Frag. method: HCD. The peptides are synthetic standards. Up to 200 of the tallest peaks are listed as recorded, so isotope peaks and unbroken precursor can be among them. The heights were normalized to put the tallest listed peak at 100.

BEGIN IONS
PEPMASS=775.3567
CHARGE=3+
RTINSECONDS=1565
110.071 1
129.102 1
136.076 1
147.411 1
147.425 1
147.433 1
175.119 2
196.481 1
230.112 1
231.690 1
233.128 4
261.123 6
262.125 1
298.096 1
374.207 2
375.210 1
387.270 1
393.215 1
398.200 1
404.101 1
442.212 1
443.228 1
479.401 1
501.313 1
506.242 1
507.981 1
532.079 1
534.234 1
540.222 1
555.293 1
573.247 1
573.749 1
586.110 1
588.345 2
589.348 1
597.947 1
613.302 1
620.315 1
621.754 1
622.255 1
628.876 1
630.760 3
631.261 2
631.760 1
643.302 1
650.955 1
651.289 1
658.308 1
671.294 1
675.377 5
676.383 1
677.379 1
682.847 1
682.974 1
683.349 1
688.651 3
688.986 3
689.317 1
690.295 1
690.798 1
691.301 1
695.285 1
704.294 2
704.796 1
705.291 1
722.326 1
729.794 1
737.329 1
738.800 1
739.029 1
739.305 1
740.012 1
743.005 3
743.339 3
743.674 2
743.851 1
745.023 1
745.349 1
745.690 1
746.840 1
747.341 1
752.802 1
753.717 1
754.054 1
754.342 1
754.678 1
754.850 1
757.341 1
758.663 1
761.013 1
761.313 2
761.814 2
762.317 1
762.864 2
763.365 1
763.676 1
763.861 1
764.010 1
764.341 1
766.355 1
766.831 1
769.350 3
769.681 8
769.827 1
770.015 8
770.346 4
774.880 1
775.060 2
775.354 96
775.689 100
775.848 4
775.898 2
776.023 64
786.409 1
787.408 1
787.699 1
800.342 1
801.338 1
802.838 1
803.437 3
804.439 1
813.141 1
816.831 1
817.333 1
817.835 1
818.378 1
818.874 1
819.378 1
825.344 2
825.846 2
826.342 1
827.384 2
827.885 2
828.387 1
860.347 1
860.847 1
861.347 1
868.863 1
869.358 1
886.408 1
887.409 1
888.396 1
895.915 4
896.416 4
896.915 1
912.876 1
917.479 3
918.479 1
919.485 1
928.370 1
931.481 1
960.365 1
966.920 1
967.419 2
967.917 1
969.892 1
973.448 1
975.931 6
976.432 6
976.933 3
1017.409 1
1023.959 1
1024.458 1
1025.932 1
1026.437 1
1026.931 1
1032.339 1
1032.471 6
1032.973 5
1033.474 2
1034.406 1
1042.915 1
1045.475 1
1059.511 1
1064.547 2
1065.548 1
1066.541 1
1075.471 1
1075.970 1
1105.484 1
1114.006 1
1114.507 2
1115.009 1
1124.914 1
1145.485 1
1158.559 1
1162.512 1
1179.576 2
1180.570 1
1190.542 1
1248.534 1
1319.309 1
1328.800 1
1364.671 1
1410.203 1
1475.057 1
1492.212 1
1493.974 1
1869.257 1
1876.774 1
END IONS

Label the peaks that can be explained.
parent+++ isotope 775.69
parent+++ 775.35
parent+++ 2nd isotope 776.02
parent-NH3+++ 769.68
parent-NH3+++ isotope 770.02
y16++ 975.93
b2 261.12
y17++ 1032.47
y16++ isotope 976.43
y6 675.38
y17++ isotope 1032.97
parent-NH3+++ 2nd isotope 770.35
y15++ 895.92
y15++ isotope 896.42
a2 233.13
y18+++ isotope 743.34
y18+++ 743.01
y17+++ isotope 688.99
y7 803.44
y17+++ 688.65
b10++ 630.76
parent-H2O+++ 769.35
y16++ 2nd isotope 976.93
y8 917.48
y14++ 827.38
b11++ 704.29
y17++ 2nd isotope 1033.47
y13++ 762.86
b13++ 825.34
y9 1064.55
y1 175.12
y10 1179.58
y5 588.35
b12++ 761.31
y14++ isotope 827.89
b12++ isotope 761.81
b10++ isotope 631.26
b3 374.21
y16-NH3++ 967.42
b13++ isotope 825.85
y18++ isotope 1114.51
y18+++ 2nd isotope 743.67
y18++ 1114.01
b9++ 573.25
y13++ isotope 763.37
y18++ 2nd isotope 1115.01
b11++ isotope 704.80
y6 isotope 676.38
y9 isotope 1065.55
b6 800.34
y15++ 2nd isotope 896.92
b4 534.23
b13-NH3++ 816.83
y16-NH3++ isotope 967.92
b18++ isotope 1075.97
y16+++ isotope 651.29
b5 671.29
y7 isotope 804.44
y10 isotope 1180.57
b18++ 1075.47
y12++ 682.85
y17+++ 2nd isotope 689.32
b7 960.37
y17-NH3++ 1023.96
y15-NH3++ 887.41
y17-NH3++ isotope 1024.46
b14++ isotope 869.36
y12++ isotope 683.35
b2 isotope 262.13
y4 501.31
b10-H2O++ isotope 622.26
y16+++ 650.96
y13++ 2nd isotope 763.86
y14-NH3++ 818.87
b13-NH3++ isotope 817.33
a5 643.30
b3 isotope 375.21
b10++ 2nd isotope 631.76
y8 isotope 918.48
b17++ 1025.93
b10-H2O++ 621.75
b12-NH3++ 752.80
b11-H2O++ 695.29
b9++ isotope 573.75
b14++ 868.86
b13-NH3++ 2nd isotope 817.84
b17++ 2nd isotope 1026.93
y7-NH3 786.41
y14++ 2nd isotope 828.39
b11++ 2nd isotope 705.29
y3 387.27
b6 isotope 801.34
imm. Y 136.08
y18-NH3++ 1105.48
y16-H2O++ 966.92
b17++ isotope 1026.44
b13++ 2nd isotope 826.34
int(IC[+57.0215]HE) 540.22
b12++ 2nd isotope 762.32
b14-NH3++ 2nd isotope 861.35
y5 isotope 589.35
imm. H 110.07
b14-NH3++ 860.35
b9 1145.49
y14-H2O++ 818.38
b14-NH3++ isotope 860.85
y7-H2O++ 393.22
y7-NH3 isotope 787.41
a4 506.24
int(C[+57.0215]H) 298.10
y14-NH3++ isotope 819.38
y8 2nd isotope 919.49

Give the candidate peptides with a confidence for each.
PYIC[+57.0215]HEC[+57.0215]GKDFNQSSNLVR
Match confidence: 0.99
Next best: none